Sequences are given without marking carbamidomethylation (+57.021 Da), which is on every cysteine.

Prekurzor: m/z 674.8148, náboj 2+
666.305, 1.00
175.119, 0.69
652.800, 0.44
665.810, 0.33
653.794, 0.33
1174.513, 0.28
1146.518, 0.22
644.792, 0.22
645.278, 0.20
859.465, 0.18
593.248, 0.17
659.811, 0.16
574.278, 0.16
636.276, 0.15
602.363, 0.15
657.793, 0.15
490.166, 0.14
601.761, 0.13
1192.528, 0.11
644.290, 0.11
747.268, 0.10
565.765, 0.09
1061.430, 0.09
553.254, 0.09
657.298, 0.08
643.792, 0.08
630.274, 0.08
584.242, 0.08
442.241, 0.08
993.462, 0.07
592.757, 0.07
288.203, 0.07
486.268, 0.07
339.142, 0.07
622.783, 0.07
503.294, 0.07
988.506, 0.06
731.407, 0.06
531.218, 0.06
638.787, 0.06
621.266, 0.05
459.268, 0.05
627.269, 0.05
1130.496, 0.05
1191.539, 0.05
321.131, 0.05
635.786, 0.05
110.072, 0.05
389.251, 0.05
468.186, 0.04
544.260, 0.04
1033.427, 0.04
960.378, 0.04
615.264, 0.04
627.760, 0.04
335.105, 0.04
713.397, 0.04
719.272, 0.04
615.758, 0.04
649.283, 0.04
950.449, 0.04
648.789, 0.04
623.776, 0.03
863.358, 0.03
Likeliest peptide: SNHEQEVNTLR plus a sodium ion in place of a proton (+21.982 Da), site not determined
Conf.: high, 90%
Alternative assignments: none close
Protein: Keratin, type I cuticular Ha1 (KRT31, Q15323); Taxon: Homo sapiens; Measured neutral mass: 1347.615 Da
Ion assignments:
666.305, 1.00 precursor-NH3²⁺
175.119, 0.69 y1
652.800, 0.44 ?
665.810, 0.33 precursor-H2O²⁺
653.794, 0.33 ?
1174.513, 0.28 b10
1146.518, 0.22 a10
644.792, 0.22 ?
645.278, 0.20 ?
859.465, 0.18 y7
593.248, 0.17 ?
659.811, 0.16 ?
574.278, 0.16 y9²⁺
636.276, 0.15 ?
602.363, 0.15 y5
657.793, 0.15 ?
490.166, 0.14 b4
601.761, 0.13 ?
1192.528, 0.11 ?
644.290, 0.11 ?
747.268, 0.10 b6
565.765, 0.09 y9-NH3²⁺
1061.430, 0.09 b9
553.254, 0.09 ?
657.298, 0.08 ?
643.792, 0.08 ?
630.274, 0.08 ?
584.242, 0.08 ?
442.241, 0.08 ?
993.462, 0.07 y8-NH3
592.757, 0.07 ?
288.203, 0.07 y2
486.268, 0.07 y4-NH3
339.142, 0.07 b3
622.783, 0.07 y10-NH3²⁺
503.294, 0.07 y4
988.506, 0.06 ?
731.407, 0.06 y6
531.218, 0.06 b9²⁺
638.787, 0.06 ?
621.266, 0.05 ?
459.268, 0.05 ?
627.269, 0.05 ?
1130.496, 0.05 ?
1191.539, 0.05 ?
321.131, 0.05 b3-H2O
635.786, 0.05 ?
110.072, 0.05 imm H
389.251, 0.05 y3
468.186, 0.04 ?
544.260, 0.04 ?
1033.427, 0.04 a9
960.378, 0.04 b8
615.264, 0.04 ?
627.760, 0.04 ?
335.105, 0.04 ?
713.397, 0.04 y6-H2O
719.272, 0.04 a6
615.758, 0.04 ?
649.283, 0.04 ?
950.449, 0.04 ?
648.789, 0.04 ?
623.776, 0.03 ?
863.358, 0.03 ?

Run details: This one is from Homo sapiens. Sample details: material: laser-microdissected glomeruli from FFPE kidney allograft biopsy. Enzyme used for proteolysis: trypsin. Recorded on Orbitrap Fusion Lumos.